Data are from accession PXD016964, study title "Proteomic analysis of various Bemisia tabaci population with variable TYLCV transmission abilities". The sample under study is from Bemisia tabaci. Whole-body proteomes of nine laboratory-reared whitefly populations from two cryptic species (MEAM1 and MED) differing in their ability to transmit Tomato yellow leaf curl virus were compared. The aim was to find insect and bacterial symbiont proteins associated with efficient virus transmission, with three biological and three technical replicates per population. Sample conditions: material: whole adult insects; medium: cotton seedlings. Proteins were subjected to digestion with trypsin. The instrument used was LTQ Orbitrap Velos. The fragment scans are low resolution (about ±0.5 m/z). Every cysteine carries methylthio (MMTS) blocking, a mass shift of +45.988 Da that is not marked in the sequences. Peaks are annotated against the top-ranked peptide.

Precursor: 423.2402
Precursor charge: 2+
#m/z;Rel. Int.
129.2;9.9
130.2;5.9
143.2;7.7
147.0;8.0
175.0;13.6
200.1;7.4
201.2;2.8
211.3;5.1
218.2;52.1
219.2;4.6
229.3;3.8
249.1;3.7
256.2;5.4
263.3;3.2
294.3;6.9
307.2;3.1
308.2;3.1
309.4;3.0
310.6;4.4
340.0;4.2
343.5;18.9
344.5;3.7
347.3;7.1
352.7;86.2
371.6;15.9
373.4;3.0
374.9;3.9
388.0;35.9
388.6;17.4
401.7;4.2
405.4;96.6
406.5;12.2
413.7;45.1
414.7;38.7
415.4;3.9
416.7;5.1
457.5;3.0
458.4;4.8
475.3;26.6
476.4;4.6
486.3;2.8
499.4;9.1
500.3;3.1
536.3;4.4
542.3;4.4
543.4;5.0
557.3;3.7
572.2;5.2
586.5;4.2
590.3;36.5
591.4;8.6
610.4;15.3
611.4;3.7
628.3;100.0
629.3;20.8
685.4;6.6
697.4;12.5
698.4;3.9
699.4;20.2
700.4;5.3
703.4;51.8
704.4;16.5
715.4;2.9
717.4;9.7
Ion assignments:
147.0 y1 +K
218.2 y2 +A
347.3 y3 +E
475.3 y4 +K
590.3 y5 +D
703.4 y6 +L
352.7 y6++
388.0 y7++ +A
143.2 b2 +AA
256.2 b3 +L
499.4 b5 +DK
628.3 b6 +E
699.4 b7 +A
129.2 y1-H2O
200.1 y2-H2O
572.2 y5-H2O
685.4 y6-H2O
610.4 b6-H2O
476.4 y4 isotope
500.3 b5 isotope
591.4 y5 isotope
629.3 b6 isotope
700.4 b7 isotope
704.4 y6 isotope
Leading candidate: AALDKEAK - 99%
Mods: none | Chemical formula: C36H64N10O13 | Monoisotopic mass: 844.4654 Da | Precursor mass error: +0.5 ppm | Share of listed intensity explained: 58% | Backbone bonds with an ion: 7 of 7 | Organism: Bemisia tabaci | Measured neutral mass: 844.466 Da | Order not shown by the fragments: none